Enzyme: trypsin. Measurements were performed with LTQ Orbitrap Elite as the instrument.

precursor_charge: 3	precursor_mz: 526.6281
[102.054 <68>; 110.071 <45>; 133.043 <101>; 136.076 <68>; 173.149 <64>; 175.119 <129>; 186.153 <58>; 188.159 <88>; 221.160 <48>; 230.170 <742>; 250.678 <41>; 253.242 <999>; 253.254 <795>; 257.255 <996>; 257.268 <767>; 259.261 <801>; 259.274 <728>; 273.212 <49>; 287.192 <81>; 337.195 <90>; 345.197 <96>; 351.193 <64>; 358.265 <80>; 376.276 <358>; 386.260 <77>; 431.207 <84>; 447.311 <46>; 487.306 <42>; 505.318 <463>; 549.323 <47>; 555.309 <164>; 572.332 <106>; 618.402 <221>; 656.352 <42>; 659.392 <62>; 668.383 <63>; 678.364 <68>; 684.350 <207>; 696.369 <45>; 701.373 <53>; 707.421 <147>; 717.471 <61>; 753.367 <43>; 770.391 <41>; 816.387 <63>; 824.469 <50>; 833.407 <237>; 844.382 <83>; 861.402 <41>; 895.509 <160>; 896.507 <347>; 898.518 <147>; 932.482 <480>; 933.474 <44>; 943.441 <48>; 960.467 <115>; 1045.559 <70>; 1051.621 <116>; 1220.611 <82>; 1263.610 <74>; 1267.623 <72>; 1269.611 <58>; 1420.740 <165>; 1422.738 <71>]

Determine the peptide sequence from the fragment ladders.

Precursor neutral mass is 1576.862 Da (m/z 526.6281, charge state 3+).

y series, C-terminal residue first, counted from water plus a proton (19.018):
y1 376.276: +357.258 = K(+229.16)
y2 505.318: +129.042 = E
y3 618.402: +113.084 = L/I
y4 717.471: +99.069 = V
Going from the last y ion to the whole peptide (MH+): 860.40 = an unassigned stretch

From the N-terminus, the b series, with one proton (1.007) as its origin:
b 572.332: +571.325 = a gap, perhaps R + W, after taking off the terminal +229.16
b 701.373: +129.041 = E
b 861.402: +160.029 = C(+57.02)
b 960.467: +99.065 = V
Remaining mass between the last b ion and MH+ - H2O: 599.39 = an unassigned stretch

What the steps support is (571.325 Da)EC[+57.0215]VLEK[+229.1629]; they leave the rest open. L is written for L/I.

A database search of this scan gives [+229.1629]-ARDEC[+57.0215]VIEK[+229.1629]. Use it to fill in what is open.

The gap of 571.325 is [+229.1629]-ARD, calculated 571.328.
Total: 1576.865 Da calculated, 1576.862 Da from the precursor.

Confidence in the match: 99%
Annotated peaks: imm E at 102.054 | imm C(cam) at 133.043 | tag ion at 230.170 | a1 at 273.212 | b4²⁺ at 351.193 | y1-H2O at 358.265 | y1 at 376.276 | b5²⁺ at 431.207 | y2-H2O at 487.306 | y2 at 505.318 | b3-NH3 at 555.309 | b3 at 572.332 | y3 at 618.402 | b4-NH3 at 684.350 | b4 at 701.373 | y4 at 717.471 | a5 at 833.407 | b5-NH3 at 844.382 | b5 at 861.402 | a6 at 932.482 | b6-NH3 at 943.441 | b6 at 960.467